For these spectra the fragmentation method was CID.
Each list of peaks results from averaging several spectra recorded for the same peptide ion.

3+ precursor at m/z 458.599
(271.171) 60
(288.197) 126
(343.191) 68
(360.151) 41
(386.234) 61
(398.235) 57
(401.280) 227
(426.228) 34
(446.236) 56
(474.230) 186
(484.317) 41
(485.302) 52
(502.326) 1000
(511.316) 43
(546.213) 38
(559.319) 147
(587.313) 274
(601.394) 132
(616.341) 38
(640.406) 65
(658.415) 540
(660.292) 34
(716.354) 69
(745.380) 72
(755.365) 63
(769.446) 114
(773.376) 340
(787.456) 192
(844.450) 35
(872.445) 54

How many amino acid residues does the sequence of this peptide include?
Number of residues: 12.

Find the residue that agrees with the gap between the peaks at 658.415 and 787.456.
Delta = 129.041; match: glutamate (E) (residue mass 129.043).

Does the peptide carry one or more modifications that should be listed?
Nope.

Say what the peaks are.
288.197: y2+ +LR; 401.280: y3+ +I; 502.326: y4+ +T; 601.394: y5+ +V; 658.415: y6+ +G; 787.456: y7+ +E; 343.191: b3+ +KVD; 474.230: b4+ +M; 587.313: b5+ +L; 716.354: b6+ +E; 773.376: b7+ +G; 872.445: b8+ +V; 271.171: y2-NH3+; 484.317: y4-H2O+; 485.302: y4-NH3+; 640.406: y6-H2O+; 769.446: y7-H2O+; 755.365: b7-H2O+; 446.236: a4+; 559.319: a5+; 745.380: a7+; 844.450: a8+; 360.151: int. DML

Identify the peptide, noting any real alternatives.
KVDMLEGVTILR (prob. 99%)

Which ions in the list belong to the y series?
y2, y3, y4, y5, y6 and y7.

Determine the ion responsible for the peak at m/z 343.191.
It is b3+ at m/z 343.191: the first 3 residues (KVD), charge 1+.

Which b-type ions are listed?
b3, b4, b5, b6, b7 and b8.